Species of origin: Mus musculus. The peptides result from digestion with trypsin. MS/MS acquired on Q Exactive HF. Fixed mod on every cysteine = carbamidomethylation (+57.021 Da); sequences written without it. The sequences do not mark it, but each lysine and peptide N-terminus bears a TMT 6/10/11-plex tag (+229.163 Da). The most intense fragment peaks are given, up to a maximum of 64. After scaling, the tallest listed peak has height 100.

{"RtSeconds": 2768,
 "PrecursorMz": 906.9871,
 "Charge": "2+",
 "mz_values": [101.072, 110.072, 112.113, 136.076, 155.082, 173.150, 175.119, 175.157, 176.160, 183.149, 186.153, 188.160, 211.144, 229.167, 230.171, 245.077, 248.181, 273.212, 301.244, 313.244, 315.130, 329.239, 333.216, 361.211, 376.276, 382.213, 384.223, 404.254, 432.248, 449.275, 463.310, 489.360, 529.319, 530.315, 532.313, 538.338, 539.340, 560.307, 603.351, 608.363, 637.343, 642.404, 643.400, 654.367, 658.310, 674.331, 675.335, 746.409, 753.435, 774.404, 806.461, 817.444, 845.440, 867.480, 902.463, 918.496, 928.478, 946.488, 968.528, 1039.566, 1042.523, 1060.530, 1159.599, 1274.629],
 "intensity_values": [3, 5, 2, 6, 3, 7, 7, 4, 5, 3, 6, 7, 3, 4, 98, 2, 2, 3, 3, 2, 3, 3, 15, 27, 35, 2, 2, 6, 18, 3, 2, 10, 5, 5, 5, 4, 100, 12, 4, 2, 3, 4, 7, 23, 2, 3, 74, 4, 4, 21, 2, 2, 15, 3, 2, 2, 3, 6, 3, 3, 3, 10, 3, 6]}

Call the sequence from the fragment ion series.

Precursor m/z = 906.9871, charge = 2+, neutral mass = 1811.960 Da.

y series (read from the C-terminus; start 19.018, water plus a proton):
y1 376.276: +357.258 = K(+229.16)
y2 539.340: +163.064 = Y
y3 654.367: +115.027 = possibly D
y4 753.435: +99.068 = V
y5 867.480: +114.045 = N
y6 968.528: +101.048 = T
y7 1039.566: +71.038 = A
From the end of the y ladder to the whole peptide (MH+): 773.40 = a gap that this step does not resolve

b ions: N-terminus first, starting mass one proton (1.007):
b1 361.211: +360.204 = M with the terminal +229.16
b2 432.248: +71.037 = A
b3 560.307: +128.059 = Q
b4 675.335: +115.028 = D
b5 774.404: +99.069 = V
b6 845.440: +71.036 = A
b7 946.488: +101.048 = T
b8 1060.530: +114.042 = N
b9 1159.599: +99.069 = V
b10 1274.629: +115.030 = possibly D
Step from the last b ion to MH+ less water: 520.33 = tentatively K(+229.16) + Y, order unknown

Sequence with mass gaps: MAQDVATNV<gap 115.030>YK.

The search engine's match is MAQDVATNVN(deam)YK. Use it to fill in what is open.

115.030: N(deam), 115.027 by calculation
The whole peptide comes to 1811.949 Da, against 1811.960 measured.

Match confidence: 0.99
Fragment assignments: 101.072 is imm. Q, 136.076 is imm. Y, 230.171 is cleaved tag, 315.130 is internal AQD, 333.216 is a1, 361.211 is b1, 376.276 is y1, 404.254 is a2, 432.248 is b2, 532.313 is a3, 539.340 is y2, 560.307 is b3, 637.343 is y3-NH3, 654.367 is y3, 658.310 is b4-NH3, 675.335 is b4, 746.409 is a5, 753.435 is y4, 774.404 is b5, 817.444 is a6, 845.440 is b6, 867.480 is y5, 918.496 is a7, 928.478 is b7-H2O, 946.488 is b7, 968.528 is y6, 1039.566 is y7, 1042.523 is b8-H2O, 1060.530 is b8, 1159.599 is b9, 1274.629 is b10